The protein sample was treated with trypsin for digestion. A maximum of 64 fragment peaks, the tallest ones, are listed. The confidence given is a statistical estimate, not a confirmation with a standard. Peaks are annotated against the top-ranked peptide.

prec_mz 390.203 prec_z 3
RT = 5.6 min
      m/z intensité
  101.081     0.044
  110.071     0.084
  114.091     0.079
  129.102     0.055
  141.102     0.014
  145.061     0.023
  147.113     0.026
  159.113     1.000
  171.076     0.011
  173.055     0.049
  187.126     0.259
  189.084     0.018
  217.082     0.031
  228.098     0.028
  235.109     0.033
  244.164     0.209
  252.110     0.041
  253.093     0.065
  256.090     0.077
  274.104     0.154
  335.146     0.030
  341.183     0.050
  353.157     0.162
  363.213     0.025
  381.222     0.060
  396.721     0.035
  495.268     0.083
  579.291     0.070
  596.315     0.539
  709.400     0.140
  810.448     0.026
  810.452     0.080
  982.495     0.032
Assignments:
a2: 159.113
y5: 596.315
y2: 244.164
internal TNH: 353.157
internal GDT: 274.104
y6: 709.400
immonium H: 110.071
y4: 495.268
y5-NH3: 579.291
y3: 381.222
y1-H2O: 129.102
internal GD: 173.055
internal NH: 252.110
y7-H2O 2+: 396.721
y9: 982.495
internal DT: 217.082
internal TNH-H2O: 335.146
y1: 147.113
y7: 810.448
y3-H2O: 363.213
internal GD-CO: 145.061
Best match: SVGDTITNHPK 0.99
PTMs: none
Formula: C49H81N15O18
Calculated monoisotopic mass: 1167.5884 Da
Intensity explained: 79%
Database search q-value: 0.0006
Order not fixed by the main ion series: S1-V2, G3-D4